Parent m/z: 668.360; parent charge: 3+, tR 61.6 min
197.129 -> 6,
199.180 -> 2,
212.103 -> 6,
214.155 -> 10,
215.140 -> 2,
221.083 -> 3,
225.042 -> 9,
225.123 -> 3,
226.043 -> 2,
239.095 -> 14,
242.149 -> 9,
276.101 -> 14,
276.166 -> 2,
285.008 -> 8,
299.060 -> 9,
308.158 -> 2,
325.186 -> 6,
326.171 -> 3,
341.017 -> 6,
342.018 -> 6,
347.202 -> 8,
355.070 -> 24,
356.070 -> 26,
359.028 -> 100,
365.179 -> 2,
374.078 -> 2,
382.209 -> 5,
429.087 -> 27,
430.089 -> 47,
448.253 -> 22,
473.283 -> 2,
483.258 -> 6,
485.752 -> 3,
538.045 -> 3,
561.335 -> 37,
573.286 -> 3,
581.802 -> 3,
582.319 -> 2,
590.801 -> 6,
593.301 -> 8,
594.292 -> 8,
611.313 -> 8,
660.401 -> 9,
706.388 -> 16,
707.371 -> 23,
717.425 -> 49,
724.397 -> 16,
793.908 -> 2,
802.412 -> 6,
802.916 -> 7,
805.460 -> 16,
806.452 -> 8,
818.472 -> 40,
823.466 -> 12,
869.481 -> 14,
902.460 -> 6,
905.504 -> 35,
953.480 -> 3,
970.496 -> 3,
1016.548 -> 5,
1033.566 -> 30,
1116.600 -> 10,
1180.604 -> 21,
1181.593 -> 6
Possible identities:
#1 QLTGPNLVM[Oxidation]QSTGVLTATR 99%
Modifications: oxidation on M9; Calculated monoisotopic mass: 2002.0517 Da; Intensity explained: 55%; Backbone bonds with an ion: 13 of 18; Protein: Protein EVI2A (EVI2A, P22794); Protein's organism: Homo sapiens; Neutral mass: 2002.058 Da
Matched peaks:
m/z 197.129: int(LT-H2O)
m/z 212.103: int(PN)
m/z 214.155: a2
m/z 215.140: int(LT)
m/z 225.123: b2-NH3
m/z 242.149: b2
m/z 276.101: int(M[Oxidation]Q)
m/z 276.166: y2
m/z 325.186: b3-H2O
m/z 326.171: b3-NH3
m/z 347.202: y3
m/z 382.209: b4-H2O
m/z 448.253: y4
m/z 561.335: y5
m/z 581.802: y11-H2O++
m/z 590.801: y11++
m/z 593.301: b6-H2O
m/z 594.292: b6-NH3
m/z 611.313: b6
m/z 660.401: y6
m/z 706.388: b7-H2O
m/z 707.371: b7-NH3
m/z 717.425: y7
m/z 724.397: b7
m/z 793.908: y15-NH3++
m/z 805.460: b8-H2O
m/z 818.472: y8
m/z 823.466: b8
m/z 905.504: y9
m/z 953.480: b9-NH3
m/z 970.496: b9
m/z 1033.566: y10
m/z 1116.600: y11-CH4SO
m/z 1180.604: y11

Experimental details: The sample was sourced from Homo sapiens. Digestion: trypsin. The technique used to fragment the peptides was HCD.